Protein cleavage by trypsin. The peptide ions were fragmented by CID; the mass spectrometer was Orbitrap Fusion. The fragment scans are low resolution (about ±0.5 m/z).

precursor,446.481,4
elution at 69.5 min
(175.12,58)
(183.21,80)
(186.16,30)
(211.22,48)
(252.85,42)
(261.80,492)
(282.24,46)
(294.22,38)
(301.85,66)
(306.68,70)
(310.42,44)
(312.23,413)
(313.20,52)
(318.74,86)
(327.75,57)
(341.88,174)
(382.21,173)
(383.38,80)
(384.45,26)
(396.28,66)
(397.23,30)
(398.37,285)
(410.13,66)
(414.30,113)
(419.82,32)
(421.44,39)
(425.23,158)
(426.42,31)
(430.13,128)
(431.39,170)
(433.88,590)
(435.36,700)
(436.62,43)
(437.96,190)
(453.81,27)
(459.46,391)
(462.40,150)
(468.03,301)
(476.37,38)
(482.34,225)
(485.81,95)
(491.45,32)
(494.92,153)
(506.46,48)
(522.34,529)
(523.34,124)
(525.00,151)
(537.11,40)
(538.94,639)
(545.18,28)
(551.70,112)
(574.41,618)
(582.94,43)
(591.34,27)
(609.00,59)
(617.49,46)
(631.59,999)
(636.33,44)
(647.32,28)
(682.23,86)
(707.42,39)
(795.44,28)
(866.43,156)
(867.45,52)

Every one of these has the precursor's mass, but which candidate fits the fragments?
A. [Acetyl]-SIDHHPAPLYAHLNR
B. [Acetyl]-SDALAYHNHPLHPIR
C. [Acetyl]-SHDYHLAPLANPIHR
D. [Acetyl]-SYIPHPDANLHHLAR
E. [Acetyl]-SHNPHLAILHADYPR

Answer: C

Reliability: high
Peaks accounted for:
- 175.12: y1+
- 261.80: y4++
- 294.22: y2-H2O+
- 312.23: y2+
- 318.74: y5++
- 341.88: b5++
- 382.21: b3+
- 398.37: b6++
- 425.23: y3+
- 426.42: y3+ isotope
- 433.88: b7++
- 459.46: y8++
- 468.03: y12+++
- 482.34: b8++
- 494.92: y9++
- 522.34: y4+
- 523.34: y4+ isotope
- 538.94: b9++
- 545.18: b4+
- 551.70: y10++
- 574.41: b10++
- 631.59: b11++
- 636.33: y5+
- 682.23: b5+
- 707.42: y6+
- 795.44: b6+
- 866.43: b7+
- 867.45: b7+ isotope